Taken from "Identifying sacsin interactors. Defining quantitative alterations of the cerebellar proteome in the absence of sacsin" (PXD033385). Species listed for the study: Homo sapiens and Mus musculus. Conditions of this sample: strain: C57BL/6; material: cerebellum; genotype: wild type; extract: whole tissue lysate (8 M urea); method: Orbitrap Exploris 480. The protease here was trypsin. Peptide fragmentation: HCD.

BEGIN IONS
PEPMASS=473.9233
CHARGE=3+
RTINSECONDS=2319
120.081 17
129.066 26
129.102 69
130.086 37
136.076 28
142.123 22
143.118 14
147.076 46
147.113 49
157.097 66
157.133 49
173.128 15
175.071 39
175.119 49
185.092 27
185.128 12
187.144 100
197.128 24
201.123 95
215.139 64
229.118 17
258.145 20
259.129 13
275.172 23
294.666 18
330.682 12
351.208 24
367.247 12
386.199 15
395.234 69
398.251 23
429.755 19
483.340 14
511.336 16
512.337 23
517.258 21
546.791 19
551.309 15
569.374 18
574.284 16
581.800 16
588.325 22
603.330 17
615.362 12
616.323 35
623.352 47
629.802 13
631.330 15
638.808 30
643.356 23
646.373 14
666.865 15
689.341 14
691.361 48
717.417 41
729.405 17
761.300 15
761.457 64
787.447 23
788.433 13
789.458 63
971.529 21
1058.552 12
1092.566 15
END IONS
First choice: SSWRVISSIEQK
Match probability: 99%
Lower-ranked matches: none found
Calculated monoisotopic mass: 1418.7518 Da; Precursor mass error: -2.6 ppm; Intensity explained: 28%; Bond coverage: 7 of 11; Neutral mass: 1418.748 Da; Residues the ladder does not order: W3-R4, S7-E10
Peak annotations:
129.102 y1-H2O
130.086 y1-NH3
147.076 a2
147.113 y1
175.071 b2
258.145 y2-NH3
259.129 b4++
275.172 y2
386.199 y3-H2O
517.258 b4
588.325 a5
616.323 b5
623.352 y10++
666.865 y11++
691.361 y6
729.405 b6